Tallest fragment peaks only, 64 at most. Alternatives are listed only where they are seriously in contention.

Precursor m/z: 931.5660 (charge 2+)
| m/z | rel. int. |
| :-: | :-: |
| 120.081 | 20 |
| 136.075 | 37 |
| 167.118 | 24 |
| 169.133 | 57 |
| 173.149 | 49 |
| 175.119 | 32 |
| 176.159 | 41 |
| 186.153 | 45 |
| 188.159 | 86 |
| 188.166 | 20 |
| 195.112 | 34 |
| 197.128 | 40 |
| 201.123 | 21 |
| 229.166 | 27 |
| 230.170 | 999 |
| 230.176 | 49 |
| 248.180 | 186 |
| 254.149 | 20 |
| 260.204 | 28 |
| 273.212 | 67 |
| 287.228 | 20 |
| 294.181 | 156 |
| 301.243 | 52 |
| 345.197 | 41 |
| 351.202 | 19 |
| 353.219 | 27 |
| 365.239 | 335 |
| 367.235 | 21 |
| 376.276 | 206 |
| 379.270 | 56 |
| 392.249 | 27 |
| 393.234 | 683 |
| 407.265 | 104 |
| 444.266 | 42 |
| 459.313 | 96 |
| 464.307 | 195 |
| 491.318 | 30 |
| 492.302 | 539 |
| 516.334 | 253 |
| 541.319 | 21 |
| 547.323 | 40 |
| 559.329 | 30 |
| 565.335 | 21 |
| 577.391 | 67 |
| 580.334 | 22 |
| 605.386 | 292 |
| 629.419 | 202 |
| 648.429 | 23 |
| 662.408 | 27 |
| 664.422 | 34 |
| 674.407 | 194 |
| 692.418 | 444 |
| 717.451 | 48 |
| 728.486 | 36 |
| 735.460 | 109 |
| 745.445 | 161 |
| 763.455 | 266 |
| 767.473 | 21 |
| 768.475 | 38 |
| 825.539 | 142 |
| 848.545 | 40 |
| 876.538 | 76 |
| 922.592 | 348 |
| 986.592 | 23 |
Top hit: (tmt)-YVISAIPPVLGM(ox)K(tmt)
Match confidence: very high
PTMs: a TMT 6/10/11-plex tag on the N-terminus, oxidation on M12 and a TMT 6/10/11-plex tag on K13 | Monoisotopic mass: 1861.1153 Da | Matched intensity: 83% | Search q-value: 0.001 | Precursor neutral mass: 1861.117 Da
Ions assigned: cleaved tag (230.170); b(1) (393.234); b(2) (492.302); b(4) (692.418); y(7)-CH4SO (922.592); a(1) (365.239); b(3) (605.386); b(5) (763.455); y(3)-CH4SO (516.334); y(1) (376.276); y(4)-CH4SO (629.419); a(2) (464.307); b(4)-H2O (674.407); b(5)-H2O (745.445); int(PPV) (294.181); y(6)-CH4SO (825.539); a(5) (735.460); int(IPPV) (407.265); y(2)-CH4SO (459.313); b(6) (876.538); a(3) (577.391); int(PV-CO) (169.133); int(PV) (197.128); a(6) (848.545); imm Y (136.075); y(5)-CH4SO (728.486); int(PP) (195.112); a(4) (664.422); int(PP-CO) (167.118); y(7) (986.592); y(3) (580.334); int(PVLG) (367.235); int(IS) (201.123)

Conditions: Organism of origin: Rattus norvegicus. Conditions of this sample: material: whole brain. The peptides come from proteins digested with trypsin. Spectra from Orbitrap Fusion, fragmentation method HCD.